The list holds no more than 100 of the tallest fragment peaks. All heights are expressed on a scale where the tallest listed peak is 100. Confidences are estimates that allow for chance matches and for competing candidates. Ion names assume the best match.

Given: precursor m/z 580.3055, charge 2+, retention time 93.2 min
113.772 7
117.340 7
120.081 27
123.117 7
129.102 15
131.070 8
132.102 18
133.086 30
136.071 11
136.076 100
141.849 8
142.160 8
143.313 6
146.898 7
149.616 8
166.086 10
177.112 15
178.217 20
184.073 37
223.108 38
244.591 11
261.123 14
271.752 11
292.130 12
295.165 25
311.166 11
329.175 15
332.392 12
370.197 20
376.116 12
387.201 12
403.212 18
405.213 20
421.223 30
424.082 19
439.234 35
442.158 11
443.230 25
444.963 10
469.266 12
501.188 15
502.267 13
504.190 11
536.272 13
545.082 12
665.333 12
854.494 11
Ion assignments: 132.102: y1 +L, 295.165: y2 +Y, 292.130: b2 +QY, 405.213: b3 +L, 502.267: b4 +P, 665.333: b5 +Y, 387.201: b3-H2O, 136.076: imm. Y
Putative peptide: QYLPYISYL (0.99)
Mods: none
Chemical formula: C58H82N10O15
Calculated mass: 1158.5961 Da
Error: +0.3 ppm
Explained intensity: 26%
Cleavages seen: 6 of 8
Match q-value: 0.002
Source protein: WD repeat-containing protein 81 (WDR81, Q562E7)
Location: 1314-1322
Organism: Homo sapiens
Observed mass: 1158.596 Da

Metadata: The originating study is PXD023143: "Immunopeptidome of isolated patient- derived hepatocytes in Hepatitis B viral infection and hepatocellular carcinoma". The sample material stems from Homo sapiens. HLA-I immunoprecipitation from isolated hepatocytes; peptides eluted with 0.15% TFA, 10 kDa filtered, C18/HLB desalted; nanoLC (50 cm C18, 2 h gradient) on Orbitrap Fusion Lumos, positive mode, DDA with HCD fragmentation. The spectra come from peptides that were not subjected to protease digestion. Spectra were recorded on Orbitrap Fusion Lumos using HCD fragmentation.